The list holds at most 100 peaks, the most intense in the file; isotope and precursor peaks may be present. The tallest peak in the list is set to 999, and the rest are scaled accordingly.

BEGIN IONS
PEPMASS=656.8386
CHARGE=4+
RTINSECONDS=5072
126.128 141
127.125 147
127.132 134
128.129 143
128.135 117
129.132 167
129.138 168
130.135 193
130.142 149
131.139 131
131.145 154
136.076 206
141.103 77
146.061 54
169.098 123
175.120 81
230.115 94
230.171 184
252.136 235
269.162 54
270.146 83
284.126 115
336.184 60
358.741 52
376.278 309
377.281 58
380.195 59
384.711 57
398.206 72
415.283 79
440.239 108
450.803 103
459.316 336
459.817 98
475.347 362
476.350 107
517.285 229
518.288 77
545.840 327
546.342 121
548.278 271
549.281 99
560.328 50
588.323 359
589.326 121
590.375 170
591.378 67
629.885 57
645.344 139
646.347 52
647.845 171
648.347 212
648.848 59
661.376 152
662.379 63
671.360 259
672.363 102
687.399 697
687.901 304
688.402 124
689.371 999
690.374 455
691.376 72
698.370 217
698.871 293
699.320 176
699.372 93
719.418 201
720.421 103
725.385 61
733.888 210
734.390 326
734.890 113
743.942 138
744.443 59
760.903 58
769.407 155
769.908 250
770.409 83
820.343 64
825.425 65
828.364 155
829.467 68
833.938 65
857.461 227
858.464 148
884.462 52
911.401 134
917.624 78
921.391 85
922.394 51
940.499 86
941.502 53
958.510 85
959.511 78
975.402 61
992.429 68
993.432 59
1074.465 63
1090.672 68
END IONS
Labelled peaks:
y1 +R 175.120
y3 +QH 440.239
y6 +GSD 699.320
y7 +E 828.364
y8 +M[+15.9949] 975.402
b2++ +[+229.1629]-K[+229.1629]E 358.741
b3++ +L 415.283
b4++ +A 450.803
b5 +W[+3.9949] 1090.672
b5++ 545.840
b7++ +PA 629.885
b8++ +D 687.399
b9++ +L 743.942
y8-CH4SO 911.401
y9-CH4SO 1074.465
int PAD 284.126
Imm-Y 136.076
cleaved tag 230.171
reporter 126.128
reporter 127.125
reporter 127.132
reporter 128.129
reporter 128.135
reporter 129.132
reporter 129.138
reporter 130.135
reporter 130.142
reporter 131.139
reporter 131.145
b5++ 13C 546.342
b8++ 13C 687.901
b8++ 13C2 688.402
b9++ 13C 744.443
ID: [+229.1629]-K[+229.1629]ELAW[+3.9949]PADLYM[+15.9949]EGSDQHR - probable
Mass error: +5.6 ppm; Share of listed intensity explained: 34%; Backbone bonds with an ion: 12 of 17; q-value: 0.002; Observed mass: 2623.325 Da

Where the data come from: Source organism: Desulfitobacterium hafniense DCB-2. Recorded for this sample: strain: DCB-2; material: cells; extract: OFF-Gel peptide fraction; fraction: 03. Proteolytic enzyme: trypsin. Mass spectrometer: Orbitrap Fusion Lumos. Fragmentation method: HCD.